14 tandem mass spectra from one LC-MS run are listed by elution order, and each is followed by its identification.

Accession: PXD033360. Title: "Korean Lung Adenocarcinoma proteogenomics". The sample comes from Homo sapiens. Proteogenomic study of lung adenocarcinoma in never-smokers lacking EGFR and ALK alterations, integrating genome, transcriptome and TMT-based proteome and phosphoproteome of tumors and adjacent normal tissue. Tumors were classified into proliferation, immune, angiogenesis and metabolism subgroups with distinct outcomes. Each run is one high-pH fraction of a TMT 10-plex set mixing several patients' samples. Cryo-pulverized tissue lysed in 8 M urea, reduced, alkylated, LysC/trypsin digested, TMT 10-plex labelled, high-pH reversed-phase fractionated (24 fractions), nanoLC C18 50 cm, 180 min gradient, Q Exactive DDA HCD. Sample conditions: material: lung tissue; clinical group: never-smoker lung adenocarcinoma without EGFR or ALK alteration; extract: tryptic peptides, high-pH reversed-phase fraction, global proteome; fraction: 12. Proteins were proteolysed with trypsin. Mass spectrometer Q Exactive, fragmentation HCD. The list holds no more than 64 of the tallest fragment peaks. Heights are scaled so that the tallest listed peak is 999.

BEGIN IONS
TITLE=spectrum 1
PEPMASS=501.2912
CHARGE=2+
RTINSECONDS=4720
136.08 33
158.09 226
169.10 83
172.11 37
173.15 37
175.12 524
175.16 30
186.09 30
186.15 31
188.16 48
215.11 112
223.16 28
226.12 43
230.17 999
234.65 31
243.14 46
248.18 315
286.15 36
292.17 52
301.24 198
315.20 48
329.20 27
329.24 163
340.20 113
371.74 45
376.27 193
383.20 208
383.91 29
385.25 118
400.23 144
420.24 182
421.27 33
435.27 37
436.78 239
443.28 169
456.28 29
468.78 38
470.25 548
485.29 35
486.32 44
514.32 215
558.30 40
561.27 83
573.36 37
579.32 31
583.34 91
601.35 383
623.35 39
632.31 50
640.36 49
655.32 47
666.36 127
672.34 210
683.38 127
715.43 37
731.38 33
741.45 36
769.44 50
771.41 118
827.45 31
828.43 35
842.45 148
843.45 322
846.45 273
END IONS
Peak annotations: 175.12 y1 +R; 400.23 y4 +PAG; 558.30 y6 +AS; 672.34 y7 +N; 329.24 b1 +[TMT6plex]-V; 443.28 b2 +N; 514.32 b3 +A; 601.35 b4 +S; 769.44 b6 +PA; 158.09 y1-NH3; 215.11 y2-NH3; 286.15 y3-NH3; 383.20 y4-NH3; 655.32 y7-NH3; 583.34 b4-H2O; 301.24 a1; 486.32 a3; 573.36 a4; 741.45 a6; 226.12 PAG internal; 230.17 whole tag
Rank 1: [TMT6plex]-VNASPAGR as its M+1 isotope - 0.99
PTMs: a TMT 6/10/11-plex tag on the N-terminus; Molecular formula: C39[13C]4H74N13[15N]O13; Taxon: Homo sapiens

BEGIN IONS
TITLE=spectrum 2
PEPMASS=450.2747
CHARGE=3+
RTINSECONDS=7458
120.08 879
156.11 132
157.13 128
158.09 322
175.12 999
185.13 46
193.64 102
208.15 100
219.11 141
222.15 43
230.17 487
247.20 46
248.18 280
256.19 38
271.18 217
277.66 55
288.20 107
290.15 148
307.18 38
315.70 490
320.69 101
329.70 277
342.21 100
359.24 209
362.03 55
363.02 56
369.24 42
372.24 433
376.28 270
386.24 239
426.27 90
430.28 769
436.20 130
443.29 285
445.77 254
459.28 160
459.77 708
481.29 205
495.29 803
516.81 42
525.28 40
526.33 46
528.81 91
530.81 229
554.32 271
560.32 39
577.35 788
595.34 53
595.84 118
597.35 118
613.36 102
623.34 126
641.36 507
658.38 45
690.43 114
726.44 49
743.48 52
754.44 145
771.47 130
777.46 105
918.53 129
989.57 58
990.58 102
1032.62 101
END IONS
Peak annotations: 175.12 y1 +R; 288.20 y2 +L; 359.24 y3 +A; 430.28 y4 +A; 577.35 y5 +F; 690.43 y6 +L; 777.46 y7 +S; 193.64 b1 2+ +[TMT6plex]-R; 443.29 b2 +G; 222.15 b2 2+; 658.38 b4 +QS; 329.70 b4 2+; 771.47 b5 +L; 386.24 b5 2+; 918.53 b6 +F; 459.77 b6 2+; 989.57 b7 +A; 495.29 b7 2+; 530.81 b8 2+ +A; 158.09 y1-NH3; 271.18 y2-NH3; 342.21 y3-NH3; 560.32 y5-NH3; 426.27 b2-NH3; 554.32 b3-NH3; 277.66 b3-NH3 2+; 641.36 b4-NH3; 320.69 b4-H2O 2+; 754.44 b5-NH3; 743.48 a5; 157.13 AL-CO internal; 185.13 AL internal; 219.11 FA internal; 290.15 FAA internal; 120.08 Imm-F; 230.17 whole tag; 990.58 b7 iso1
Rank 1: [TMT6plex]-RGQSLFAALR as its M+1 isotope - 0.99
PTMs: a TMT 6/10/11-plex tag on the N-terminus; Molecular formula: C57[13C]4H103N18[15N]O15; Taxon: Homo sapiens

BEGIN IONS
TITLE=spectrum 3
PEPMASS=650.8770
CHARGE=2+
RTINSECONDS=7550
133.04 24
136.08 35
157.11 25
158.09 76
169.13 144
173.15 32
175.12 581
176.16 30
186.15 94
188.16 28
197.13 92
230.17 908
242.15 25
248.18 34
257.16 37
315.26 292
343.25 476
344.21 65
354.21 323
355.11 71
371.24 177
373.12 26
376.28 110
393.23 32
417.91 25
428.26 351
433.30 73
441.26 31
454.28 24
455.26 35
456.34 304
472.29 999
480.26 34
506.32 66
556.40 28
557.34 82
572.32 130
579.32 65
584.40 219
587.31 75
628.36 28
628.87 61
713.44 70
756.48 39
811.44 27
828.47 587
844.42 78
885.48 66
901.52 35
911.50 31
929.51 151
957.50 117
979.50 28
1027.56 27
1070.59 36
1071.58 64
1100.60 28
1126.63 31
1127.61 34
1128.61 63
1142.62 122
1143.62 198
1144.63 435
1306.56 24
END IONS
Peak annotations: 175.12 y1 +R; 371.24 y3 +PV; 472.29 y4 +T; 587.31 y5 +D; 844.42 y7 +QE; 957.50 y8 +L; 343.25 b1 +[TMT6plex]-L; 456.34 b2 +L; 584.40 b3 +Q; 713.44 b4 +E; 828.47 b5 +D; 929.51 b6 +T; 157.11 y1-H2O; 158.09 y1-NH3; 257.16 y2-NH3; 354.21 y3-NH3; 454.28 y4-H2O; 455.26 y4-NH3; 811.44 b5-NH3; 911.50 b6-H2O; 315.26 a1; 556.40 a3; 901.52 a6; 169.13 PV-CO internal; 197.13 PV internal; 242.15 LQ internal; 230.17 whole tag
Rank 1: [TMT6plex]-LLQEDTPVR as its M+1 isotope - 0.90
PTMs: a TMT 6/10/11-plex tag on the N-terminus; Molecular formula: C54[13C]4H99N14[15N]O18

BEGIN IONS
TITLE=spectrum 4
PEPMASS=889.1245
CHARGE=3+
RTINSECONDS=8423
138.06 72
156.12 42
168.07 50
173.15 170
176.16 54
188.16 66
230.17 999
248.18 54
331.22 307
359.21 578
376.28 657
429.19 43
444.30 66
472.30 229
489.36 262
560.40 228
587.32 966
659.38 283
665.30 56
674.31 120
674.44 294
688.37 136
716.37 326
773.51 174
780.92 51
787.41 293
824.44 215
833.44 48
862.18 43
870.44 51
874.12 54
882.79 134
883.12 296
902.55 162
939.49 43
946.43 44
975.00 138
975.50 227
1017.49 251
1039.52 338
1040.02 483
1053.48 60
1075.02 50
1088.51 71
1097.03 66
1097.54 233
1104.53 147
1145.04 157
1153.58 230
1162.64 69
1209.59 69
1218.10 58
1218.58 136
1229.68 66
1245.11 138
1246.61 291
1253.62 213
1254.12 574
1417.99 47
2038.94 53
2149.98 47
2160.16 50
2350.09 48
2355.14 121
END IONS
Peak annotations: 376.28 y1 +K[TMT6plex]; 489.36 y2 +L; 560.40 y3 +A; 674.44 y4 +N; 773.51 y5 +V; 902.55 y6 +E; 659.38 y10 2+; 780.92 y12 2+ +NE; 824.44 y13 2+ +S; 939.49 y15 2+ +TE; 975.00 y16 2+ +A; 1039.52 y17 2+ +E; 1097.03 y18 2+ +D; 1153.58 y19 2+ +L; 359.21 b1 +[TMT6plex]-E; 472.30 b2 +L; 587.32 b3 +D; 716.37 b4 +E; 787.41 b5 +A; 1017.49 b7 +TE; 1104.53 b8 +S; 946.43 b15 2+; 1088.51 b18 2+ +VNA; 1145.04 b19 2+ +L; 1229.68 y9-NH3; 870.44 b6-H2O; 331.22 a1; 444.30 a2; 688.37 a4; 882.79 parent-H2O 3+; 883.12 parent-NH3 3+; 230.17 whole tag; 975.50 y16 2+ iso1; 1040.02 y17 2+ iso1; 1097.54 y18 2+ iso1
Rank 1: [TMT6plex]-ELDEATESNEAMGREVNALK[TMT6plex] as its M+1 isotope - 0.99
PTMs: a TMT 6/10/11-plex tag on the N-terminus and a TMT 6/10/11-plex tag on K20; Molecular formula: C105[13C]8H188N28[15N]2O41S; Taxon: Homo sapiens

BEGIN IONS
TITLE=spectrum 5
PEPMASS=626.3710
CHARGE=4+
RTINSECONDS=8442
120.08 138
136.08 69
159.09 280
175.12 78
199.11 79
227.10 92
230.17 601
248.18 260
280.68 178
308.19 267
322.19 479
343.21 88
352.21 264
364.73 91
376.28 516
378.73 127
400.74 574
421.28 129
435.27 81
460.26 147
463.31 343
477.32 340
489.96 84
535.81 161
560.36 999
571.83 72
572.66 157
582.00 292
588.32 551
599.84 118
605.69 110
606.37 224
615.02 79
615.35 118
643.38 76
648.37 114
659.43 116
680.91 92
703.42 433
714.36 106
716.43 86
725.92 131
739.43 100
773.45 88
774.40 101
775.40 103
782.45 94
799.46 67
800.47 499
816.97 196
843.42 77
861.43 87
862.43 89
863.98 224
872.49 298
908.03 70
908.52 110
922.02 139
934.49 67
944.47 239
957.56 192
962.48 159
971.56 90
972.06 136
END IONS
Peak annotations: 376.28 y1 +K[TMT6plex]; 463.31 y2 +S; 560.36 y3 +P; 280.68 y3 2+; 659.43 y4 +V; 680.91 y10 2+; 716.43 y11 2+ +A; 773.45 y12 2+ +N; 816.97 y13 2+ +S; 643.38 b3 +[TMT6plex]-RQE; 322.19 b3 2+; 378.73 b4 2+ +I; 435.27 b5 2+ +L; 535.81 b7 2+ +SN; 599.84 b9 2+ +AG; 489.96 b11 3+ +LR; 872.49 b13 2+ +FE; 582.00 b13 3+; 922.02 b14 2+ +V; 615.02 b14 3+; 971.56 b15 2+ +V; 739.43 b4-NH3; 725.92 b11-NH3 2+; 799.46 b12-NH3 2+; 863.98 b13-NH3 2+; 120.08 Imm-F; 230.17 whole tag; 615.35 b14 3+ iso1; 972.06 b15 2+ iso1
Rank 1: [TMT6plex]-RQEILSNAGLRFEVVPSK[TMT6plex] as its M+1 isotope - 0.99
PTMs: a TMT 6/10/11-plex tag on the N-terminus and a TMT 6/10/11-plex tag on K18; Molecular formula: C106[13C]8H191N29[15N]2O31; Taxon: Homo sapiens

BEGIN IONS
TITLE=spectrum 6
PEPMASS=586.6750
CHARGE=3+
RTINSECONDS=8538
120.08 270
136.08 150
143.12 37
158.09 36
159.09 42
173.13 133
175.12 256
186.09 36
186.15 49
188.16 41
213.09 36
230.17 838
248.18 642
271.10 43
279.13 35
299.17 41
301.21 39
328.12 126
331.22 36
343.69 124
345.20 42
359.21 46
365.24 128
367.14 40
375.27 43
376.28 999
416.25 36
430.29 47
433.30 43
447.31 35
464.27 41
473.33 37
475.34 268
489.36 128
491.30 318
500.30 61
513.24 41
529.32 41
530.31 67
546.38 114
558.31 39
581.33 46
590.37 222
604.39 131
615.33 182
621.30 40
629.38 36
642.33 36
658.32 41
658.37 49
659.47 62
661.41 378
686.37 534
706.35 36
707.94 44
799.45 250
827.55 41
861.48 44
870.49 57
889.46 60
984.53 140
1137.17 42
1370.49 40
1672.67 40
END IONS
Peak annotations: 376.28 y1 +K[TMT6plex]; 491.30 y2 +D; 590.37 y3 +V; 661.41 y4 +A; 359.21 b1 +[TMT6plex]-E; 558.31 b3 +AQ; 615.33 b4 +G; 686.37 b5 +A; 799.45 b6 +L; 870.49 b7 +A; 984.53 b8 +N; 331.22 a1; 530.31 a3; 658.37 a5; 299.17 LAN internal; 230.17 whole tag
Rank 1: [TMT6plex]-EAQGALANIAVDK[TMT6plex] - 0.99
PTMs: a TMT 6/10/11-plex tag on the N-terminus and a TMT 6/10/11-plex tag on K13; Molecular formula: C71[13C]8H134N18[15N]2O24; Taxon: Homo sapiens; Peptide ends: one end was not made by the enzyme

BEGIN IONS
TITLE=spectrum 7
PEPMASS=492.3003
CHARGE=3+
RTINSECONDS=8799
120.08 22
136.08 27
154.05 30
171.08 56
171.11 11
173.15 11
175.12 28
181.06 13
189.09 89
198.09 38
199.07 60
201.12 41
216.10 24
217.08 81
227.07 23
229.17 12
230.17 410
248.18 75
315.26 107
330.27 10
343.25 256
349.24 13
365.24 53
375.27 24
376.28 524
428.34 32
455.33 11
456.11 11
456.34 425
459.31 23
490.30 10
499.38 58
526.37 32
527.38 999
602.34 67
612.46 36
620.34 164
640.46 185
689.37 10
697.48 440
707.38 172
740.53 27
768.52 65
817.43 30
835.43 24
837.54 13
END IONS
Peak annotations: 376.28 y1 +K[TMT6plex]; 620.34 y3 +ED; 707.38 y4 +S; 835.43 y6 +GA; 343.25 b1 +[TMT6plex]-I; 456.34 b2 +L; 527.38 b3 +A; 640.46 b4 +I; 697.48 b5 +G; 768.52 b6 +A; 602.34 y3-H2O; 689.37 y4-H2O; 817.43 y6-H2O; 837.54 b7-H2O; 315.26 a1; 428.34 a2; 499.38 a3; 612.46 a4; 740.53 a6; 171.11 IG internal; 189.09 SE-CO internal; 198.09 GAS-H2O internal; 199.07 SE-H2O internal; 216.10 GAS internal; 217.08 SE internal; 230.17 whole tag
Rank 1: [TMT6plex]-ILAIGASEDK[TMT6plex] - 0.99
PTMs: a TMT 6/10/11-plex tag on the N-terminus and a TMT 6/10/11-plex tag on K10; Molecular formula: C60[13C]8H117N13[15N]2O20; Taxon: Homo sapiens; Peptide ends: one end was not made by the enzyme

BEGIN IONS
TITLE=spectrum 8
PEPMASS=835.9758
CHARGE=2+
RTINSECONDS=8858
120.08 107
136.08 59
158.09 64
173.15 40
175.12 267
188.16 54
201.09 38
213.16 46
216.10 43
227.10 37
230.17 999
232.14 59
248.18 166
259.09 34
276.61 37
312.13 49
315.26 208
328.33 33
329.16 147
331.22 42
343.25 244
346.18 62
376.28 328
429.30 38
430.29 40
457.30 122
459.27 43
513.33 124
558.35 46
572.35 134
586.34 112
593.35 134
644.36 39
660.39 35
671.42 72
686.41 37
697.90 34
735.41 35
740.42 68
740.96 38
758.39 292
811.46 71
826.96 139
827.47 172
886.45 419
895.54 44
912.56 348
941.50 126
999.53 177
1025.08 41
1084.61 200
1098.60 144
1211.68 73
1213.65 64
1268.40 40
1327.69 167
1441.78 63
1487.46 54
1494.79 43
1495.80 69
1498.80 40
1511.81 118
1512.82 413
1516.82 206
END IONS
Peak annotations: 175.12 y1 +R; 232.14 y2 +G; 346.18 y3 +N; 459.27 y4 +I; 572.35 y5 +L; 671.42 y6 +V; 912.56 y8 +QI; 1084.61 y10 +GD; 1213.65 y11 +E; 1327.69 y12 +N; 343.25 b1 +[TMT6plex]-L; 457.30 b2 +N; 586.34 b3 +E; 758.39 b5 +GD; 886.45 b6 +Q; 999.53 b7 +I; 1098.60 b8 +V; 1211.68 b9 +L; 158.09 y1-NH3; 329.16 y3-NH3; 895.54 y8-NH3; 315.26 a1; 429.30 a2; 558.35 a3; 826.96 parent-NH3 2+; 213.16 IV internal; 230.17 whole tag; 827.47 parent-NH3 2+ iso1
Rank 1: [TMT6plex]-LNEGDQIVLINGR as its M+1 isotope - 0.99
PTMs: a TMT 6/10/11-plex tag on the N-terminus; Molecular formula: C69[13C]4H125N20[15N]O23; Taxon: Homo sapiens

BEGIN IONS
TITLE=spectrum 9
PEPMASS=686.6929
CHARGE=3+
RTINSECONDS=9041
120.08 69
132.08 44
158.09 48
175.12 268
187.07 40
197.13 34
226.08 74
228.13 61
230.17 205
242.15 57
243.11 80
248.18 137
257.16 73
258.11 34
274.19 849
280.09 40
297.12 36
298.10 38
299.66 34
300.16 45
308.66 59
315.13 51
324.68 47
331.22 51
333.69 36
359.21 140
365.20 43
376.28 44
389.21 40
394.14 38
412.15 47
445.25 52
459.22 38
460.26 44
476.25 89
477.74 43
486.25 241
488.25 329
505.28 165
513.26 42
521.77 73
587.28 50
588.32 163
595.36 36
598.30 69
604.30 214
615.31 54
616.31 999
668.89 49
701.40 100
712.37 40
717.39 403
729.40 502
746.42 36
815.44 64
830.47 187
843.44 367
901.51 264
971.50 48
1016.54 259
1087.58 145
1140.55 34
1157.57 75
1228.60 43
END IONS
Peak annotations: 175.12 y1 +R; 274.19 y2 +V; 389.21 y3 +D; 476.25 y4 +S; 604.30 y5 +Q; 717.39 y6 +L; 830.47 y7 +L; 901.51 y8 +A; 1016.54 y9 +D; 1087.58 y10 +A; 359.21 b1 +[TMT6plex]-E; 488.25 b2 +E; 616.31 b3 +Q; 729.40 b4 +L; 843.44 b5 +N; 971.50 b6 +Q; 1157.57 b8 +AD; 1228.60 b9 +A; 158.09 y1-NH3; 257.16 y2-NH3; 459.22 y4-NH3; 587.28 y5-NH3; 598.30 b3-H2O; 712.37 b4-NH3; 331.22 a1; 460.26 a2; 588.32 a3; 701.40 a4; 815.44 a5; 187.07 AD internal; 228.13 LN internal; 242.15 QL internal; 243.11 NQ internal; 258.11 EQ internal; 300.16 DAL internal; 315.13 QAD internal; 230.17 whole tag
Rank 1: [TMT6plex]-EEQLNQADALLQSDVR - 0.99
PTMs: a TMT 6/10/11-plex tag on the N-terminus; Molecular formula: C83[13C]4H145N24[15N]O32; Taxon: Homo sapiens; Peptide ends: one end was not made by the enzyme

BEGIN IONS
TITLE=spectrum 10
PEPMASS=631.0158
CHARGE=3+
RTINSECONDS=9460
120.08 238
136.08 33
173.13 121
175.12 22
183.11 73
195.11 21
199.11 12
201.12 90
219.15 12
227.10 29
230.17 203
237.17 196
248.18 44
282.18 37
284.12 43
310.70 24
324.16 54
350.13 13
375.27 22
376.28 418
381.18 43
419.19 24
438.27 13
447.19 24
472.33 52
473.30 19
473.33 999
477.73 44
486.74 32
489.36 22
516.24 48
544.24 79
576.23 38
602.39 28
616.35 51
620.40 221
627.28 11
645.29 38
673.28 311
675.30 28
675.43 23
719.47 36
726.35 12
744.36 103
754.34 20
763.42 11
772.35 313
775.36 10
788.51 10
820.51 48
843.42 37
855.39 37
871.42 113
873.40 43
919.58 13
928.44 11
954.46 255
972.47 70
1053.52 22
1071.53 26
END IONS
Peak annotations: 376.28 y1 +K[TMT6plex]; 473.33 y2 +P; 237.17 y2 2+; 620.40 y3 +F; 310.70 y3 2+; 719.47 y4 +V; 820.51 y5 +T; 919.58 y6 +V; 201.12 b2 +VT; 744.36 b7; 873.40 b8 +E; 972.47 b9 +V; 1071.53 b10 +V; 602.39 y3-H2O; 183.11 b2-H2O; 726.35 b7-H2O; 855.39 b8-H2O; 954.46 b9-H2O; 1053.52 b10-H2O; 173.13 a2; 195.11 PP internal; 199.11 TP internal; 227.10 PE internal; 284.12 PEG internal; 324.16 PPE internal; 350.13 EGY internal; 381.18 PPEG internal; 447.19 PEGY internal; 544.24 PPEGY internal; 576.23 PEGYE internal; 673.28 PPEGYE internal; 675.30 PEGYEV internal; 120.08 Imm-F; 136.08 Imm-Y; 230.17 whole tag
Rank 1: VTPPEGYEVVTVFPK[TMT6plex] - 0.99
PTMs: a TMT 6/10/11-plex tag on K15; Molecular formula: C87[13C]4H140N17[15N]O25; Taxon: Homo sapiens

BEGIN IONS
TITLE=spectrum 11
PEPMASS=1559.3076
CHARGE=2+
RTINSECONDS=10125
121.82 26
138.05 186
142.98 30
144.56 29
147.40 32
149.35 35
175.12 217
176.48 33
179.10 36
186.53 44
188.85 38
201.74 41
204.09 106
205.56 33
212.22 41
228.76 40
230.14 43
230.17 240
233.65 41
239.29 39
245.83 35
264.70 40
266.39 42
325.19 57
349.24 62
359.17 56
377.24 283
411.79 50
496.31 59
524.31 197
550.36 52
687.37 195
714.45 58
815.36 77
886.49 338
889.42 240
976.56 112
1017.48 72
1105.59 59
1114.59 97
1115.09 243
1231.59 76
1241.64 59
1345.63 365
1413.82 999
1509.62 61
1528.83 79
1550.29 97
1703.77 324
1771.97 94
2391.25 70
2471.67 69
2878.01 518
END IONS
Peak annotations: 175.12 y1 +R; 976.56 y8; 1413.82 y12; 1528.83 y13 +D; 1771.97 y15 +SR; 886.49 y15 2+; 1114.59 y19 2+; 377.24 b1 +[TMT6plex]-F; 524.31 b2 +F; 687.37 b3 +Y; 889.42 b5 +SD; 1017.48 b6 +Q; 1345.63 b9 +NVD; 1703.77 b12 +SRD; 1105.59 y19-H2O 2+; 349.24 a1; 496.31 a2; 1550.29 parent-NH3 2+; 325.19 PVQ internal; 359.17 DSR internal; 230.17 whole tag; 1115.09 y19 2+ iso1
Rank 1: [TMT6plex]-FFYSDQNVDSRDPVQLNLLYVQAR as its M+1 isotope - 0.90
PTMs: a TMT 6/10/11-plex tag on the N-terminus; Molecular formula: C138[13C]4H215N36[15N]O42

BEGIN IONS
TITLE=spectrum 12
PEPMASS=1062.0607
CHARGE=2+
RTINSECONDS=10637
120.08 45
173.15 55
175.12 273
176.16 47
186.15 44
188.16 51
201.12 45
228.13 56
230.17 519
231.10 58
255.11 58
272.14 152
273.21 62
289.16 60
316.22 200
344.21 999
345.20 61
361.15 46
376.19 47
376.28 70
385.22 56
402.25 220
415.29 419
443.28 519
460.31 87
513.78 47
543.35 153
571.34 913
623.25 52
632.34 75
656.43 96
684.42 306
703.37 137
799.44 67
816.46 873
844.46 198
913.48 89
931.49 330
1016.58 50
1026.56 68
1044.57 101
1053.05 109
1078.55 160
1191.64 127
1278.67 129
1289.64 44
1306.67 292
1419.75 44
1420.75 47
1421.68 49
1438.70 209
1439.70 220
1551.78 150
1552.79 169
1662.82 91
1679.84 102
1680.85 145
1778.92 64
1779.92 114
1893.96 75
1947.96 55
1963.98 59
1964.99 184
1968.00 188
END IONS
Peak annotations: 175.12 y1 +R; 289.16 y2 +N; 402.25 y3 +L; 632.34 y5 +TE; 703.37 y6 +A; 816.46 y7 +I; 1078.55 y9 +FD; 1278.67 y11 +SI; 1438.70 y12 +C[Carbamidomethyl]; 1551.78 y13 +I; 1679.84 y14 +Q; 1778.92 y15 +V; 344.21 b1 +[TMT6plex]-N; 443.28 b2 +V; 571.34 b3 +Q; 684.42 b4 +I; 844.46 b5 +C[Carbamidomethyl]; 931.49 b6 +S; 1044.57 b7 +I; 1191.64 b8 +F; 1306.67 b9 +D; 1419.75 b10 +I; 272.14 y2-NH3; 385.22 y3-NH3; 799.44 y7-NH3; 1421.68 y12-NH3; 1662.82 y14-NH3; 913.48 b6-H2O; 1026.56 b7-H2O; 1289.64 b9-NH3; 316.22 a1; 415.29 a2; 543.35 a3; 656.43 a4; 1016.58 a7; 1053.05 parent-NH3 2+; 201.12 SI internal; 228.13 VQ internal; 231.10 TE internal; 361.15 IC[Carbamidomethyl]S internal; 376.19 IFD internal; 120.08 Imm-F; 230.17 whole tag; 1420.75 b10 iso1; 1439.70 y12 iso1; 1552.79 y13 iso1; 1680.85 y14 iso1; 1779.92 y15 iso1
Rank 1: [TMT6plex]-NVQIC[Carbamidomethyl]SIFDIATELNR as its M+1 isotope - 0.99
PTMs: a TMT 6/10/11-plex tag on the N-terminus and carbamidomethylation on C5; Molecular formula: C89[13C]4H153N24[15N]O29S; Taxon: Homo sapiens

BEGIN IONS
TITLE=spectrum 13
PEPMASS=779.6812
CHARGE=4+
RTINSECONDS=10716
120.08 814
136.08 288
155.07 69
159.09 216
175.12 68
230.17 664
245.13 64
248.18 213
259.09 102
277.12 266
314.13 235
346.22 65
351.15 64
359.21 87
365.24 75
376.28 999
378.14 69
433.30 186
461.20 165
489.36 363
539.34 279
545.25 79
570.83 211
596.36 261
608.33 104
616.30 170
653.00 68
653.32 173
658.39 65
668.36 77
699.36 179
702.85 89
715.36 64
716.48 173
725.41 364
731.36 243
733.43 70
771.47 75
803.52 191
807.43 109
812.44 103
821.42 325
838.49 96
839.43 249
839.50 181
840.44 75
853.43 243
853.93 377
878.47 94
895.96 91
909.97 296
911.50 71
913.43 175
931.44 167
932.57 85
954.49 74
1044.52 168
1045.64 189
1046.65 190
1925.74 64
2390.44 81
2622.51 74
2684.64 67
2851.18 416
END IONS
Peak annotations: 376.28 y1 +K[TMT6plex]; 489.36 y2 +L; 716.48 y4 +NL; 803.52 y5 +S; 932.57 y6 +E; 1045.64 y7 +L; 359.21 b1 +[TMT6plex]-E; 653.32 b9 2+; 731.36 b11 2+ +VG; 853.43 b13 2+ +PF; 909.97 b14 2+ +L; 120.08 Imm-F; 230.17 whole tag; 853.93 b13 2+ iso1; 1046.65 y7 iso1
Rank 1: [TMT6plex]-EDRESLQM[Oxidation]AVGPFLHILESNLLK[TMT6plex] as its M+2 isotope - 0.99
PTMs: a TMT 6/10/11-plex tag on the N-terminus, oxidation on M8 and a TMT 6/10/11-plex tag on K23; Molecular formula: C133[13C]8H231N33[15N]2O41S; Taxon: Homo sapiens

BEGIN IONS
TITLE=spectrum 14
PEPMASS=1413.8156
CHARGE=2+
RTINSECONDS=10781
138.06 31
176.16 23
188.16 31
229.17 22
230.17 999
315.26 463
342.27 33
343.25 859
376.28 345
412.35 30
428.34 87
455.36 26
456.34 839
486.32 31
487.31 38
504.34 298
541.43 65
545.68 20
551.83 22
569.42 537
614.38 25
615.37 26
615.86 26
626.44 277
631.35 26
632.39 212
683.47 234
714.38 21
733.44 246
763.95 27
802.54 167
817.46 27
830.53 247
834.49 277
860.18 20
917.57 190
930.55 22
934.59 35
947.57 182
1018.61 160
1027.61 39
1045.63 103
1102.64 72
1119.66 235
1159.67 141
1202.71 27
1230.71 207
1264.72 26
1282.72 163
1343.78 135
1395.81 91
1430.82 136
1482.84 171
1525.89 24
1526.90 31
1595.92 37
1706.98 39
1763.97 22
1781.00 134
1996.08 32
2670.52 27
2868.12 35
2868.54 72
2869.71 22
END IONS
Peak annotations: 376.28 y1 +K[TMT6plex]; 504.34 y2 +Q; 632.39 y3 +Q; 733.44 y4 +T; 834.49 y5 +T; 947.57 y6 +L; 1018.61 y7 +A; 1119.66 y8 +T; 1282.72 y9 +Y; 1395.81 y10 +L; 1482.84 y11 +S; 1595.92 y12 +L; 1781.00 y15 +GGA; 1996.08 y17 +SQ; 343.25 b1 +[TMT6plex]-I; 456.34 b2 +I; 569.42 b3 +L; 626.44 b4 +G; 683.47 b5 +G; 830.53 b6 +F; 917.57 b7 +S; 1045.63 b8 +Q; 1102.64 b9 +G; 1159.67 b10 +G; 1230.71 b11 +A; 1343.78 b12 +L; 1430.82 b13 +S; 1706.98 b15 +LY; 486.32 y2-H2O; 487.31 y2-NH3; 614.38 y3-H2O; 615.37 y3-NH3; 817.46 y5-NH3; 930.55 y6-NH3; 1264.72 y9-H2O; 1763.97 y15-NH3; 1027.61 b8-H2O; 1525.89 b14-H2O; 315.26 a1; 428.34 a2; 541.43 a3; 802.54 a6; 1202.71 a11; 230.17 whole tag; 1526.90 b14-H2O iso1
Rank 1: [TMT6plex]-IILGGFSQGGALSLYTALTTQQK[TMT6plex] as its M+1 isotope - 0.99
PTMs: a TMT 6/10/11-plex tag on the N-terminus and a TMT 6/10/11-plex tag on K23; Molecular formula: C123[13C]8H215N29[15N]2O37; Taxon: Homo sapiens